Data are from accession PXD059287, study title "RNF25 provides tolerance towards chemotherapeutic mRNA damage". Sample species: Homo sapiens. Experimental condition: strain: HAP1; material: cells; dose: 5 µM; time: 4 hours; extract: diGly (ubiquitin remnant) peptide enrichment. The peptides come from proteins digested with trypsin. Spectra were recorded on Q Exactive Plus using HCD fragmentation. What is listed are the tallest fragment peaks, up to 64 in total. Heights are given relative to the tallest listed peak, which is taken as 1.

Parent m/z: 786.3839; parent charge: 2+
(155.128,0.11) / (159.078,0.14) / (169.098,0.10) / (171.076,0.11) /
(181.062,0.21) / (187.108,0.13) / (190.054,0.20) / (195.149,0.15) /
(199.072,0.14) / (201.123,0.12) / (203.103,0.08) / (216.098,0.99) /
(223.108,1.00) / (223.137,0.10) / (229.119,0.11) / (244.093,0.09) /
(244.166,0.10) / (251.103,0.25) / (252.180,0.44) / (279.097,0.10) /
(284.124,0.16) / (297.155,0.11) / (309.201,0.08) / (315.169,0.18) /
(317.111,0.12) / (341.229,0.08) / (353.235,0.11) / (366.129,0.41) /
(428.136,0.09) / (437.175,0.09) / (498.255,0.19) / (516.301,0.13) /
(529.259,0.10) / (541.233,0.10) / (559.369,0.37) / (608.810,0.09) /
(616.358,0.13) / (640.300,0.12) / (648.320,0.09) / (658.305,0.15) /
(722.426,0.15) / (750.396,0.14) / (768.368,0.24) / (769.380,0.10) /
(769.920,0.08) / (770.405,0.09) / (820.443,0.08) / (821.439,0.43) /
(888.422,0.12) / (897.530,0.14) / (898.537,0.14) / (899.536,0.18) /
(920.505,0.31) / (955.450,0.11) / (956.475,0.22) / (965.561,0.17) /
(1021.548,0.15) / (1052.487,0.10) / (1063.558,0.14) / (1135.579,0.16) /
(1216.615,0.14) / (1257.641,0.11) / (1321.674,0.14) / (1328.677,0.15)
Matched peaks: y3 +TTK(+4) = 353.24 | y4 +Y = 516.30 | y6 +SF = 750.40 | y7 +A = 821.44 | y8 +V = 920.51 | y9 +T = 1021.55 | y10 +N = 1135.58 | y12 +DA = 1321.67 | b2 +SY = 251.10 | b3 +D = 366.13 | b4 +A = 437.18 | a2 = 223.11 | internal NTV-H2O = 297.16 | internal NTV = 315.17
Rank 1: SYDANTVASFYTTK(+4) (prob. 0.99)
Modified residues: a SILAC label on K14 | Monoisotopic mass: 1570.7453 Da | Intensity explained: 32% | Bond coverage: 9 of 13 | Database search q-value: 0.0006 | Protein's organism: Homo sapiens | Measured neutral mass: 1570.753 Da